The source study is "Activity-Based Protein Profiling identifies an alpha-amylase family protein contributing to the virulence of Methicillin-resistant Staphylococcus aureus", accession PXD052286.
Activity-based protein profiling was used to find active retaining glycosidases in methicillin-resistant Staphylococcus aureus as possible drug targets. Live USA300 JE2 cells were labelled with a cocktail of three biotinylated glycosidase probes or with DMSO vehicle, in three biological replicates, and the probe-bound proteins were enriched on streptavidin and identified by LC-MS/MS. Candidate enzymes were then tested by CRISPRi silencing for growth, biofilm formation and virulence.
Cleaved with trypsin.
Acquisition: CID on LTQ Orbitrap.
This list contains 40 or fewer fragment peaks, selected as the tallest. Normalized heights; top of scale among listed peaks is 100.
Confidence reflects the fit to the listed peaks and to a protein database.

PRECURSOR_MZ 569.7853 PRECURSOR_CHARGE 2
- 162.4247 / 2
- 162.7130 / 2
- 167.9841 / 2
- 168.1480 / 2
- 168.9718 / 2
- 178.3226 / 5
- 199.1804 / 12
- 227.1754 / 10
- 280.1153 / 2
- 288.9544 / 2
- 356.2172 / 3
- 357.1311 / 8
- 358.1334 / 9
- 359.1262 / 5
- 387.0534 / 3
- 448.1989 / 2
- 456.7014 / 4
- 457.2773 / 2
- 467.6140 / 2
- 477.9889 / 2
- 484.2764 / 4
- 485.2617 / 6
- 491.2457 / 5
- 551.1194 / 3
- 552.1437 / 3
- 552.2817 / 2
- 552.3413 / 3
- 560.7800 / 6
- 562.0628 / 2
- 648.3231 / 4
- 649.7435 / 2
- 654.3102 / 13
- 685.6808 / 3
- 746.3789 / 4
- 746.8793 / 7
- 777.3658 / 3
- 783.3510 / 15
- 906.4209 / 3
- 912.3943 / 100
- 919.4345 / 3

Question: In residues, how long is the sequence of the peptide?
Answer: Residues: 9.

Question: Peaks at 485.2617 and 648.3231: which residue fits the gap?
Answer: Peak-to-peak difference 163.0614; matches tyrosine (Y), residue mass 163.0633.

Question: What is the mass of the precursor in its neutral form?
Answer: Evaluating 2 × (m/z − 1.00728) gives 1137.556 Da.

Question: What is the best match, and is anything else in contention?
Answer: LIEEYEQSK 99%

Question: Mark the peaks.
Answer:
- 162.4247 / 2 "?"
- 162.7130 / 2 "?"
- 167.9841 / 2 "?"
- 168.1480 / 2 "?"
- 168.9718 / 2 "?"
- 178.3226 / 5 "?"
- 199.1804 / 12 "a2"
- 227.1754 / 10 "b2"
- 280.1153 / 2 "?"
- 288.9544 / 2 "?"
- 356.2172 / 3 "b3"
- 357.1311 / 8 "?"
- 358.1334 / 9 "?"
- 359.1262 / 5 "?"
- 387.0534 / 3 "?"
- 448.1989 / 2 "?"
- 456.7014 / 4 "y7^2"
- 457.2773 / 2 "?"
- 467.6140 / 2 "?"
- 477.9889 / 2 "?"
- 484.2764 / 4 "?"
- 485.2617 / 6 "b4"
- 491.2457 / 5 "y4"
- 551.1194 / 3 "?"
- 552.1437 / 3 "?"
- 552.2817 / 2 "?"
- 552.3413 / 3 "?"
- 560.7800 / 6 "precursor-H2O^2"
- 562.0628 / 2 "?"
- 648.3231 / 4 "b5"
- 649.7435 / 2 "?"
- 654.3102 / 13 "y5"
- 685.6808 / 3 "?"
- 746.3789 / 4 "?"
- 746.8793 / 7 "?"
- 777.3658 / 3 "b6"
- 783.3510 / 15 "y6"
- 906.4209 / 3 "?"
- 912.3943 / 100 "y7"
- 919.4345 / 3 "?"

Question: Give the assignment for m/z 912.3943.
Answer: m/z 912.3943 is due to y7, that is, the last 7 residues (EEYEQSK), charge 1+.

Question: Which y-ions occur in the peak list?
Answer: y4, y5, y6 and y7.